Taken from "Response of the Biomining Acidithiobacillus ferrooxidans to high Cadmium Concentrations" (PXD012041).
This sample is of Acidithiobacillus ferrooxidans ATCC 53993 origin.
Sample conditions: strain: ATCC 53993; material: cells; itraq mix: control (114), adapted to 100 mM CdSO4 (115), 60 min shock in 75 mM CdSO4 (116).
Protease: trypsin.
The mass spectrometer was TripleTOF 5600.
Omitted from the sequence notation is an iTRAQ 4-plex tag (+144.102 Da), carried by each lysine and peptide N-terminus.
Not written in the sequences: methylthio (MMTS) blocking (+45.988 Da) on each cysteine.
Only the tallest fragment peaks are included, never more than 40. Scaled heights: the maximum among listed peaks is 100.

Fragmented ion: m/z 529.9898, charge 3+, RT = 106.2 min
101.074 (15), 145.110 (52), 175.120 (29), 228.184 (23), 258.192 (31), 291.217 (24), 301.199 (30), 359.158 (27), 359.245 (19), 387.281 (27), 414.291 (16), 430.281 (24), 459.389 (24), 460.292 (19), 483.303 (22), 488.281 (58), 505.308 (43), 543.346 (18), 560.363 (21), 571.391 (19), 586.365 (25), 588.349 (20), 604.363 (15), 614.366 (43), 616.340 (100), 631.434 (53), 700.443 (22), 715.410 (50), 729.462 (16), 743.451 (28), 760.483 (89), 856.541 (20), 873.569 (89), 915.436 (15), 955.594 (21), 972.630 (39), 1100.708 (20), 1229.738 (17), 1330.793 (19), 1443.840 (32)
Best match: LTEQVIEALKR
P(correct): 99%
Elemental formula: C65[13C]6H126N18[15N]2O20; Intensity explained: 65%; Backbone bonds with an ion: 8 of 10; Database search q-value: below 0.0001; Neutral mass: 1586.948 Da; Stretches of unproven order: A8-K10
Matched peaks:
* 145.11 = tag ion
* 175.12 = y1
* 258.19 = b1
* 359.16 = int(TEQ)
* 359.25 = b2
* 430.28 = y2-NH3
* 460.29 = a3
* 488.28 = b3
* 588.35 = a4
* 616.34 = b4
* 631.43 = y4
* 715.41 = b5
* 743.45 = y5-NH3
* 760.48 = y5
* 856.54 = y6-NH3
* 873.57 = y6
* 955.59 = y7-NH3
* 972.63 = y7
* 1100.71 = y8
* 1229.74 = y9
* 1330.79 = y10